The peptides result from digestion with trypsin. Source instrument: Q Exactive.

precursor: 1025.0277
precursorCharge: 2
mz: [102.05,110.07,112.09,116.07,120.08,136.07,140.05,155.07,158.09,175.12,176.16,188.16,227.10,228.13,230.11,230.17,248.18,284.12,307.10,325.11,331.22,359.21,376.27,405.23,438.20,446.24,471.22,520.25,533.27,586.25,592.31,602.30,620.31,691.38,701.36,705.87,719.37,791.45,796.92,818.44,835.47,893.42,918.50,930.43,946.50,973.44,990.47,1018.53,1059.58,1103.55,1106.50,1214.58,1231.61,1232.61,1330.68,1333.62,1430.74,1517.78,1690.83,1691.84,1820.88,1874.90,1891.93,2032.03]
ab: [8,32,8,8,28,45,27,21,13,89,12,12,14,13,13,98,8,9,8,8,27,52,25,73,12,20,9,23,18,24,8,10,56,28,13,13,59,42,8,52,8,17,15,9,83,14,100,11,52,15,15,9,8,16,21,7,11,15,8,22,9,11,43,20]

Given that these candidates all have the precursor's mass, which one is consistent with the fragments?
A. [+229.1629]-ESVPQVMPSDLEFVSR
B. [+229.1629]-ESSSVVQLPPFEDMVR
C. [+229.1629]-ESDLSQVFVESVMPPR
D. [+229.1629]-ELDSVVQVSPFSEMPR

B - [+229.1629]-ESSSVVQLPPFEDMVR. Series b and y, matched ions: 4 for A, 17 for B, 4 for C and 4 for D.

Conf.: 99%
Assigned peaks: {"102.05": "imm E", "112.09": "imm R-NH3", "120.08": "imm F", "158.09": "y1-NH3+", "175.12": "y1+", "228.13": "internal VQ", "230.17": "intact tag", "331.22": "a1+", "359.21": "b1+", "405.23": "y3+", "446.24": "b2+", "471.22": "internal PPFE", "520.25": "y4+", "533.27": "b3+", "586.25": "internal PPFED", "592.31": "a4+", "602.30": "b4-H2O+", "620.31": "b4+", "691.38": "a5+", "701.36": "b5-H2O+", "719.37": "b5+", "818.44": "b6+", "893.42": "y7+", "918.50": "a7+", "946.50": "b7+", "973.44": "y8-NH3+", "990.47": "y8+", "1059.58": "b8+", "1103.55": "y9+", "1214.58": "y10-NH3+", "1231.61": "y10+", "1330.68": "y11+", "1690.83": "y15+"}